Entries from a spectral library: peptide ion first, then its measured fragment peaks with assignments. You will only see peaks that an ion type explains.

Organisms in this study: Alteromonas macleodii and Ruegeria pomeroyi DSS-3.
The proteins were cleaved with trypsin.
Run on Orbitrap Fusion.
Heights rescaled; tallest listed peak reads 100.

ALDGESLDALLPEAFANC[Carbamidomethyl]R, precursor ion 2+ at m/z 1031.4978
157.134 / 3 a(2)+
175.119 / 4 y(1)+
185.128 / 4 b(2)+
187.071 / 3 internal-GE
298.139 / 3 internal-PEA
300.155 / 6 b(3)+
302.098 / 5 internal-DGE
335.149 / 3 y(2)+
387.187 / 3 internal-GESL
449.192 / 3 y(3)+
458.224 / 3 a(5)+
486.221 / 4 b(5)+
520.229 / 5 y(4)+
555.239 / 5 b(6)-H2O+
573.250 / 5 b(6)+
667.295 / 5 y(5)+
686.336 / 3 b(7)+
738.333 / 11 y(6)+
783.350 / 4 b(8)-H2O+
801.362 / 6 b(8)+
854.387 / 5 b(9)-H2O+
872.397 / 7 b(9)+
947.401 / 5 y(8)-NH3+
964.429 / 100 y(8)+
967.471 / 3 b(10)-H2O+
985.481 / 5 b(10)+
1077.512 / 37 y(9)+
1190.597 / 19 y(10)+
1261.635 / 16 y(11)+
1376.663 / 21 y(12)+
1489.745 / 6 y(13)+
1576.777 / 9 y(14)+
Assignment confidence: near certain

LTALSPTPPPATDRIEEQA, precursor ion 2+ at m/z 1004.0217
171.112 / 6 internal-PT-CO
173.092 / 6 internal-TA
181.097 / 7 internal-PT-H2O
197.128 / 23 b(2)-H2O+
199.107 / 6 internal-PT
201.123 / 10 internal-LS
215.138 / 8 b(2)+
268.165 / 56 b(3)-H2O+
272.160 / 11 internal-ALS
286.176 / 24 b(3)+
371.265 / 11 a(4)+
373.207 / 16 internal-TALS
399.263 / 6 b(4)+
458.298 / 6 a(5)+
468.282 / 13 b(5)-H2O+
486.292 / 14 b(5)+
613.803 / 28 y(11)++
662.329 / 81 y(12)++
745.384 / 12 y(6)+
1129.545 / 24 y(10)+
1226.598 / 30 y(11)+
1306.630 / 6 y(12)-NH3+
1323.653 / 97 y(12)+
1424.696 / 8 y(13)+
1503.745 / 7 y(14)-H2O+
1504.744 / 8 y(14)-H2O+ 13C
1521.751 / 100 y(14)+
1608.787 / 30 y(15)+
Assignment confidence: near certain